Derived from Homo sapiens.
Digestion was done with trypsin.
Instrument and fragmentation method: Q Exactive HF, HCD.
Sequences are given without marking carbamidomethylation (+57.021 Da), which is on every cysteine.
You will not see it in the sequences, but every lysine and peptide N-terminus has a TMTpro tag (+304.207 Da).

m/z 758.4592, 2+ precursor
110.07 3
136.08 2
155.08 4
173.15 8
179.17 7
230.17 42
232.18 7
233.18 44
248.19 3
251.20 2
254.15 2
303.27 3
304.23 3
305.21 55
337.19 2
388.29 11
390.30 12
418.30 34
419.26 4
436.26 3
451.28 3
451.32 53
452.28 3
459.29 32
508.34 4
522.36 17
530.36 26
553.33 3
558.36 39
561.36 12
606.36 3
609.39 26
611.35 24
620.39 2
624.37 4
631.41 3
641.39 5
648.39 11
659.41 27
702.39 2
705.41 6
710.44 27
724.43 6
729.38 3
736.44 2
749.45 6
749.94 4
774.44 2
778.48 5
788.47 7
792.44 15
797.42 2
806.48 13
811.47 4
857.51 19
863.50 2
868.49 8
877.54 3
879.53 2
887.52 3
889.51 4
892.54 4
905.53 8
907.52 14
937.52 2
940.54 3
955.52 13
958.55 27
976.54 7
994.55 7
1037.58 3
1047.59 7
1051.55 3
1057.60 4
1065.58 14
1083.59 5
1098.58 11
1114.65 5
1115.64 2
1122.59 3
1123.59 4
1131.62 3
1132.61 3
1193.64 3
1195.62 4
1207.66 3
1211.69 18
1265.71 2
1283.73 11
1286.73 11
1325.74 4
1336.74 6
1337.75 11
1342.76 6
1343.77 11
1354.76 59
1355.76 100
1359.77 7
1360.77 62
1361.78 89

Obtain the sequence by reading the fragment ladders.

Taking the precursor at m/z 758.4592 with its charge of 2+, we get a neutral mass of 1514.904 Da.

y-ion series, C-terminus onward, starting at 19.018 (water plus a proton):
y1 451.32: +432.30 = K(+304.21)
y2 522.36: +71.04 = A
y3 609.39: +87.03 = S
y4 710.44: +101.05 = T
y5 857.51: +147.07 = F
y6 958.55: +101.04 = T
y ion 1114.65: +156.10 = a gap consistent with R, or G + V
Spacing between the final y ion and MH+: 401.26 = P with the terminal +304.21

The b series goes from the N-terminus, and its starting value is a proton (1.007):
b2 459.29: +458.28 = a gap consistent with G + P, after taking off the terminal +304.21
b3 558.36: +99.07 = V
b4 659.41: +101.05 = T
b5 806.48: +147.07 = F
b6 907.52: +101.04 = T
b7 994.55: +87.03 = S
Taking water and the last b ion from MH+ leaves 503.35 = a gap consistent with A + K(+304.21)

Across the two ladders, b 459.29 to the complement of y 1114.65: 57.02 = G

The matched peptide reads PGVTFTSAK and has a calculated mass of 1514.895 Da.

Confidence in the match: very high, 99%
What each peak is:
ion	m/z
y1	451.32
y2	522.36
y3	609.39
y4	710.44
y5	857.51
y6	958.55
y8	1114.65
b2	459.29
b3	558.36
b4	659.41
b5	806.48
b6	907.52
b7	994.55
y6-H2O	940.54
b4-H2O	641.39
b5-H2O	788.47
b6-H2O	889.51
b7-H2O	976.54
b8-H2O	1047.59
a3	530.36
a4	631.41
a5	778.48
a6	879.53
prec-H2O²⁺	749.45
prec-NH3²⁺	749.94
tag ion	305.21